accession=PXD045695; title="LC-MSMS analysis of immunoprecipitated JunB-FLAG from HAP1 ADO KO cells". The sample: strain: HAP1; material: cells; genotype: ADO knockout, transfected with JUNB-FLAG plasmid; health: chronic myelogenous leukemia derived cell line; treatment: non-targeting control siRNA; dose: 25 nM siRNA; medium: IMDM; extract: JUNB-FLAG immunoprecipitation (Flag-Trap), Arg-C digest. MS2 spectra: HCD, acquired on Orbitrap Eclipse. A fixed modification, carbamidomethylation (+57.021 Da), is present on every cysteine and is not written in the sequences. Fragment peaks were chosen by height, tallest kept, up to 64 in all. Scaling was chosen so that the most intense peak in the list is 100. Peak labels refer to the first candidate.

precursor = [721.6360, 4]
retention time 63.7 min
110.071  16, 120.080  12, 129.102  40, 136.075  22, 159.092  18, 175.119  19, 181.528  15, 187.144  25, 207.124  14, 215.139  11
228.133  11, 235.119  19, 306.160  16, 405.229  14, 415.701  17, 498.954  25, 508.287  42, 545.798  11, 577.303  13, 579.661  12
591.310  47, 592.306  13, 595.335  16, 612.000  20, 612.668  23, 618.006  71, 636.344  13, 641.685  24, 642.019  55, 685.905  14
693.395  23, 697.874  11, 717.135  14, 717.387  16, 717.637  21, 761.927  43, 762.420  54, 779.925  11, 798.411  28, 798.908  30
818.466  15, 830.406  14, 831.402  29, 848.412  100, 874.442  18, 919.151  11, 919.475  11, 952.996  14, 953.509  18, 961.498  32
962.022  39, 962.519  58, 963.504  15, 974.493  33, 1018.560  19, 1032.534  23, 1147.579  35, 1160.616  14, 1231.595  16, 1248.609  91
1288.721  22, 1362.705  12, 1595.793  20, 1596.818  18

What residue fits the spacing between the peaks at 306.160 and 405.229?
The spacing of 99.069 matches valine (V), whose residue mass is 99.068.

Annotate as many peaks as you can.
H immonium (110.07) | Y immonium (136.08) | W immonium (159.09) | y1 (175.12) | IT-28 internal (187.14) | PH-28 internal (207.12) | IT internal (215.14) | VQ internal (228.13) | PH internal (235.12) | y2 (306.16) | y3 (405.23) | y6-18^2+ (415.70) | b14^3+ (508.29) | b10^2+ (545.80) | b5 (577.30) | b16^3+ (579.66) | y4 (591.31) | b11^2+ (595.34) | b17^3+ (618.01) | b18^3+ (641.69) | b18^3+ 13C (642.02) | b13^2+ (693.40) | precursor-18^4+ (717.14) | precursor-17^4+ (717.39) | precursor-17^4+ 13C (717.64) | b14^2+ (761.93) | b7 (762.42) | y13^2+ (798.41) | y13^2+ 13C (798.91) | b15^2+ (818.47) | y6-18 (830.41) | y6 (848.41) | y24^3+ (919.15) | y16-17^2+ (953.00) | b18-17^2+ (953.51) | y7 (961.50) | b18^2+ (962.02) | b9 (962.52) | b19^2+ (1018.56) | y8 (1032.53) | y9 (1147.58) | y10-17 (1231.60) | y10 (1248.61) | b12 (1288.72) | y13 (1595.79)

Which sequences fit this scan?
KGDYLGKTVQVVPHITDAIQEWVMR
Probability correct: 99%

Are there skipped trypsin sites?
Missed cleavage count: 2; located after K1 and K7.

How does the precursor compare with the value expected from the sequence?
The calculated m/z is 721.6351, so the error is +1.3 ppm.

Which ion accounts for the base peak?
The ion at m/z 848.412 is y6, corresponding to the last 6 residues (QEWVMR), charge 1+.